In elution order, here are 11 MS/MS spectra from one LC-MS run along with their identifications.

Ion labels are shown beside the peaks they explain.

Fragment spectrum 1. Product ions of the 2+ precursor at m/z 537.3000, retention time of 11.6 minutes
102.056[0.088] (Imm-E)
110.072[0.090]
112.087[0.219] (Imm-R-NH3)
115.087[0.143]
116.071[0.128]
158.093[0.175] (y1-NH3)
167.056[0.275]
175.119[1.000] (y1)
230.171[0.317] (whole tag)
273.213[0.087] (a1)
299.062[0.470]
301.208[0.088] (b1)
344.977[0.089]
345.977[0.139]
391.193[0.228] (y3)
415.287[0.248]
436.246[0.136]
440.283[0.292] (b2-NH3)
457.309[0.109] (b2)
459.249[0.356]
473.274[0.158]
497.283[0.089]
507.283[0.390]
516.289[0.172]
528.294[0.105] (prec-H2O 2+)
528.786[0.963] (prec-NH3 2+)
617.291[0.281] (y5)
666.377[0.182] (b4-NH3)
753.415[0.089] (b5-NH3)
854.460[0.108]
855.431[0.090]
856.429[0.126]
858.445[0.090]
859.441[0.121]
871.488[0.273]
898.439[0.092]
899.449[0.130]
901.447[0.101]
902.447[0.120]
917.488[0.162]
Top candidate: [+229.1629]-ARPESER - fairly high, 90%
Calculated mass: 1072.5828 Da
Backbone bonds with an ion: 4 of 6

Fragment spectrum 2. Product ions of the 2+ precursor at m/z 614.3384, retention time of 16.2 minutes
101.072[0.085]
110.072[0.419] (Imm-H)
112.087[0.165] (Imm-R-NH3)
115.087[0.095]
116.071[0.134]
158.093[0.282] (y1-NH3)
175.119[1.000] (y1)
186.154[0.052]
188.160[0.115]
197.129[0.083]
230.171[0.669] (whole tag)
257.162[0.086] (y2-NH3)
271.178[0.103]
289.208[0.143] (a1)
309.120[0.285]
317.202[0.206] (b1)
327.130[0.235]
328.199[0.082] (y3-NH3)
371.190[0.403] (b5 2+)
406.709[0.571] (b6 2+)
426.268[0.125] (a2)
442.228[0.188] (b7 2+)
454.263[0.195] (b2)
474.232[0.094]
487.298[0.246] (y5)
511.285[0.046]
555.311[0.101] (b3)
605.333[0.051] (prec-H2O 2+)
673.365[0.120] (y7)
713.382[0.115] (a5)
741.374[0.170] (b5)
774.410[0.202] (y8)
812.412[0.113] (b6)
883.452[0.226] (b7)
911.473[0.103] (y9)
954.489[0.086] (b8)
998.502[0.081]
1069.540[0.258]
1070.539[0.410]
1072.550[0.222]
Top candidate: [+229.1629]-SHTGEAAAVR - high, 99%
Calculated mass: 1226.6570 Da
Backbone bonds with an ion: 8 of 9

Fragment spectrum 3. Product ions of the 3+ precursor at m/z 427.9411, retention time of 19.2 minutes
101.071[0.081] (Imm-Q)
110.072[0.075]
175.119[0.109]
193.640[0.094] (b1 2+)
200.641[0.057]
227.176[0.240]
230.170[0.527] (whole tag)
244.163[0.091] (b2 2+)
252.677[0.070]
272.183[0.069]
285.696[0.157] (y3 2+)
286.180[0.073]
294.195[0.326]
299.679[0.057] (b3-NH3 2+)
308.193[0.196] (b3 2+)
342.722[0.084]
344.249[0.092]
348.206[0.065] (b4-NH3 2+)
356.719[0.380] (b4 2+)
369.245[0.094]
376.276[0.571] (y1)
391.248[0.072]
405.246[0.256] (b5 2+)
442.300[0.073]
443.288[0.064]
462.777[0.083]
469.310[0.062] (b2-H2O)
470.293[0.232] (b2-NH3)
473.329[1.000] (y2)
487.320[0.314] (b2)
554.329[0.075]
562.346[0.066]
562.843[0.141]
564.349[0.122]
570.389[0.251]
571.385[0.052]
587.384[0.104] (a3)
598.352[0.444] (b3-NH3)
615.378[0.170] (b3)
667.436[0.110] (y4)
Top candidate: [+229.1629]-RTQPPPK[+229.1629] - high, 99%
Calculated mass: 1280.7971 Da
Backbone bonds with an ion: 6 of 6

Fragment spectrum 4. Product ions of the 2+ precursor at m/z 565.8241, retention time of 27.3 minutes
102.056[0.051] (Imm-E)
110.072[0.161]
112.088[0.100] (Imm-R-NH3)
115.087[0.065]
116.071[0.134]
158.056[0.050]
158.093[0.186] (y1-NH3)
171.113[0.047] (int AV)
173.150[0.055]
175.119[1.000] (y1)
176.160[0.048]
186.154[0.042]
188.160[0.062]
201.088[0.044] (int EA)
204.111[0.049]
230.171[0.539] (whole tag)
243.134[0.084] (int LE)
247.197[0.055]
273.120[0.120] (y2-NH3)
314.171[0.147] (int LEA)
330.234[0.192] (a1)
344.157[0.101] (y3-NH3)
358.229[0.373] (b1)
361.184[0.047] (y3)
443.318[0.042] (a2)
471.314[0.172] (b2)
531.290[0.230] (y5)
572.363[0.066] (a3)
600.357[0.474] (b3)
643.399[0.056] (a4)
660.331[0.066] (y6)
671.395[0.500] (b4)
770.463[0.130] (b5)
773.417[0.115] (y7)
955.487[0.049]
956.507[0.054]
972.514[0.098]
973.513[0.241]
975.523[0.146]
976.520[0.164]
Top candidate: [+229.1629]-QLEAVADR - high, 99%
Calculated mass: 1129.6294 Da
Backbone bonds with an ion: 6 of 7

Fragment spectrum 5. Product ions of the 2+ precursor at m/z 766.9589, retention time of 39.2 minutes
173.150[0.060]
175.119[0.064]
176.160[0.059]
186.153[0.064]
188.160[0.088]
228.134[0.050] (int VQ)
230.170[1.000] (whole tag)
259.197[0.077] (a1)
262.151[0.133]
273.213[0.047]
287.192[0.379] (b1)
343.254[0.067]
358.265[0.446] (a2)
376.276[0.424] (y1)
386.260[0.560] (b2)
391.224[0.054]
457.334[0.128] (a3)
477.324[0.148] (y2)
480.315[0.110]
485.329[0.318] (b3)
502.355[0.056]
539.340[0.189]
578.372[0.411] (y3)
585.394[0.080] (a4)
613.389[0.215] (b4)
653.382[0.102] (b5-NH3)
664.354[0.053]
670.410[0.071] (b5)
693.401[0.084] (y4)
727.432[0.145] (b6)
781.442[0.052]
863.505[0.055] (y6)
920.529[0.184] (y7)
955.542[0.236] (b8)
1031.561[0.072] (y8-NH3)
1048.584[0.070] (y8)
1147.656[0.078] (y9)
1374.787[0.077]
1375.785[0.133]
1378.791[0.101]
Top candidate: [+229.1629]-GVVQGGLDTTK[+229.1629] - high, 99%
Calculated mass: 1531.8976 Da
Backbone bonds with an ion: 10 of 10

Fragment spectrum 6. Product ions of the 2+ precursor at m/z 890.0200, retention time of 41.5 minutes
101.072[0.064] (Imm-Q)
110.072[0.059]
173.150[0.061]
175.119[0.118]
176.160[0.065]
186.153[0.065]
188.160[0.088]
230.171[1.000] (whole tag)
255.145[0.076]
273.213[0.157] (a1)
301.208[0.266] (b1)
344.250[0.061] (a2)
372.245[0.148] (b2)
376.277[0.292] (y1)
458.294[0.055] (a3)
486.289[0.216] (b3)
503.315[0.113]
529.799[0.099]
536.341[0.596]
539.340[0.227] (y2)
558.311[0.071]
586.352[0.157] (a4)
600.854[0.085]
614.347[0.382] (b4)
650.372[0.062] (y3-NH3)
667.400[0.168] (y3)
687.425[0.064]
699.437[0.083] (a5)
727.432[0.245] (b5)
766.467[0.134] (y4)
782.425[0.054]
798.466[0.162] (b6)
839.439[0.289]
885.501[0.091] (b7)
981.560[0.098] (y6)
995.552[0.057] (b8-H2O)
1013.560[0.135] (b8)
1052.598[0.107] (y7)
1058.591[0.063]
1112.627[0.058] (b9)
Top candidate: [+229.1629]-AANQLASQVQYK[+229.1629] - high, 99%
Calculated mass: 1778.0092 Da
Backbone bonds with an ion: 11 of 11

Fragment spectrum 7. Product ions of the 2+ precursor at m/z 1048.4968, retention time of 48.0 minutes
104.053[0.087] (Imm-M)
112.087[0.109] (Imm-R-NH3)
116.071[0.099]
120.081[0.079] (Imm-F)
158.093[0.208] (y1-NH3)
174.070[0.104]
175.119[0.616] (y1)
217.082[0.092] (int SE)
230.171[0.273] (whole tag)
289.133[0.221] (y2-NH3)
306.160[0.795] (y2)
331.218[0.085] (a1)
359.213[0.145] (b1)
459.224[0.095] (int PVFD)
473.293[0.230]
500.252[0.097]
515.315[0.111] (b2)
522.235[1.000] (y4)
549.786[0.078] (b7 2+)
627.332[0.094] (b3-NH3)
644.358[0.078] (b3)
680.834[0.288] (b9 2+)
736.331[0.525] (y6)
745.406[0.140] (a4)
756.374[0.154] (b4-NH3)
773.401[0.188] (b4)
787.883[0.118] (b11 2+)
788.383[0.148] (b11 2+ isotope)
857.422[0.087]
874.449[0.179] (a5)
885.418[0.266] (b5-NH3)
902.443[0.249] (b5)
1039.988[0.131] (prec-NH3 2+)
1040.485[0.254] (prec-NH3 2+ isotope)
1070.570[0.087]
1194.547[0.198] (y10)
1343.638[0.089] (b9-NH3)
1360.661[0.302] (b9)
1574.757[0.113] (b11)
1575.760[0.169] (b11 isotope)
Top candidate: [+229.1629]-EREEEPVFDVDSEMR - high, 99%
Calculated mass: 2094.9731 Da
Backbone bonds with an ion: 10 of 14

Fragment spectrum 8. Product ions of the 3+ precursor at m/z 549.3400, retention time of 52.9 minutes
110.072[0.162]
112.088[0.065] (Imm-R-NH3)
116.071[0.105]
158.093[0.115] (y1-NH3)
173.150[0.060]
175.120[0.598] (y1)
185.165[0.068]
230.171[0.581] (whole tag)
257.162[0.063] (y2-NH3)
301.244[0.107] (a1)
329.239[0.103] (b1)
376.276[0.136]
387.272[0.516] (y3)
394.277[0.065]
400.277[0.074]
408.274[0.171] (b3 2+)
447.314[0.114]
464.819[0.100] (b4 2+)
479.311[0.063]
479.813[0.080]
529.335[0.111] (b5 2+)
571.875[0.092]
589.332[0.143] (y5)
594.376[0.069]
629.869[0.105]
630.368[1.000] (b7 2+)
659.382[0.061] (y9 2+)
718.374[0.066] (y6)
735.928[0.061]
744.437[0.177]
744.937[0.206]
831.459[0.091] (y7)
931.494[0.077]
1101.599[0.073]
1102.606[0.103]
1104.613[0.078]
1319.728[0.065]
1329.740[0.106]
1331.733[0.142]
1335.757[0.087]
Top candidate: [+229.1629]-VK[+229.1629]ELESDLVR - fairly high, 90%
Calculated mass: 1644.9816 Da
Backbone bonds with an ion: 6 of 9

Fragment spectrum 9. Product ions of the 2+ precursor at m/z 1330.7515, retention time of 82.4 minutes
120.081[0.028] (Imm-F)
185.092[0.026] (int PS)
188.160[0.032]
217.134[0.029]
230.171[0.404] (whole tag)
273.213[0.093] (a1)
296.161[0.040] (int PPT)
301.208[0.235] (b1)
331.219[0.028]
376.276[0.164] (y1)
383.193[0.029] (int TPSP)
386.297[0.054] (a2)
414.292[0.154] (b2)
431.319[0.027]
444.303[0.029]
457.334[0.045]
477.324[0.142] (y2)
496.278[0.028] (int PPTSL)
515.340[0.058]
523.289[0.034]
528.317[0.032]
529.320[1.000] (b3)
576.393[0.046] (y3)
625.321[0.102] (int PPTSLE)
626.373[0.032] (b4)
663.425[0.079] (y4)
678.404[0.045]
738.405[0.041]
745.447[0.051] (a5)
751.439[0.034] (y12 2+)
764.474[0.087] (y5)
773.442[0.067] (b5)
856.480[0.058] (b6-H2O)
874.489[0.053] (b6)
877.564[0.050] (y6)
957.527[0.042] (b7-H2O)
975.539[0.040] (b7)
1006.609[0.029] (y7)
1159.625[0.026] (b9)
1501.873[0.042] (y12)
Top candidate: [+229.1629]-ALDPFTTPSPPTSLEITSVTK[+229.1629] - high, 99%
Calculated mass: 2659.4726 Da
Backbone bonds with an ion: 15 of 20

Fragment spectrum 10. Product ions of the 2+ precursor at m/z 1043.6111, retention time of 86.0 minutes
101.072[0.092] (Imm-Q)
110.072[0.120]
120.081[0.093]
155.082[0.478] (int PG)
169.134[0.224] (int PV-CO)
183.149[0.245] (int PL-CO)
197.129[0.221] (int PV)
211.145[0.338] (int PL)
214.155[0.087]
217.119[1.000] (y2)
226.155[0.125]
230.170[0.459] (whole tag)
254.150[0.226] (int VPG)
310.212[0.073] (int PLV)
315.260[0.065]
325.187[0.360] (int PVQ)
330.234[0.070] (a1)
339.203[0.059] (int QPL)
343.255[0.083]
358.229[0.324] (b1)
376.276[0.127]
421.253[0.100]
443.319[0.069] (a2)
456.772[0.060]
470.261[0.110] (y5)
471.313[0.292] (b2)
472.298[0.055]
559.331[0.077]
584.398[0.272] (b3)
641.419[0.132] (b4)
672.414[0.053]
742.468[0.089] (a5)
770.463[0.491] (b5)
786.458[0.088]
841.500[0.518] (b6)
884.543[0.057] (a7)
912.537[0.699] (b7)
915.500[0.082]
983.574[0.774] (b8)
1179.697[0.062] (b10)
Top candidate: [+229.1629]-QILGEAAAPVQPLVPGVPT - high, 99%
Calculated mass: 2085.2037 Da
Backbone bonds with an ion: 11 of 18

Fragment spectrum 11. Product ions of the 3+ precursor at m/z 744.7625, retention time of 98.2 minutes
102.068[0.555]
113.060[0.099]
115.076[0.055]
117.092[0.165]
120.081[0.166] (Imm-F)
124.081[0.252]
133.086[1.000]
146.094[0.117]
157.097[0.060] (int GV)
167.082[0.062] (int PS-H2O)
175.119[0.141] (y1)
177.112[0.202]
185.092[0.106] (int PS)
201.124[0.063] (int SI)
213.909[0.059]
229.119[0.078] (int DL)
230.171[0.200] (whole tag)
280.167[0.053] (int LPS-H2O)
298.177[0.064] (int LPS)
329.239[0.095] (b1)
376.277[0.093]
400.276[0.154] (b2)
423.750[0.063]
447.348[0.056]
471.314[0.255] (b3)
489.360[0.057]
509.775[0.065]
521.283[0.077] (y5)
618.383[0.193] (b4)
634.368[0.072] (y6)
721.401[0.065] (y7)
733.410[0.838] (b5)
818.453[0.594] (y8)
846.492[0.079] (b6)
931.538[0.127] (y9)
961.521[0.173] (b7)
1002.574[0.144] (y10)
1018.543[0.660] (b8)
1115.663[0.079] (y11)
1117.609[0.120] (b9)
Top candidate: [+229.1629]-VAAFDLDGVLALPSIAGAFR - high, 99%
Calculated mass: 2231.2517 Da
Backbone bonds with an ion: 16 of 19

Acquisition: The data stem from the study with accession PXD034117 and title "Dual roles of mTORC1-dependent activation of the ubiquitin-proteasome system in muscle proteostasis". This one is from Mus musculus. Recorded for this sample: material: skeletal muscle. Cleavage enzyme: trypsin. MS/MS acquired on Q Exactive HF.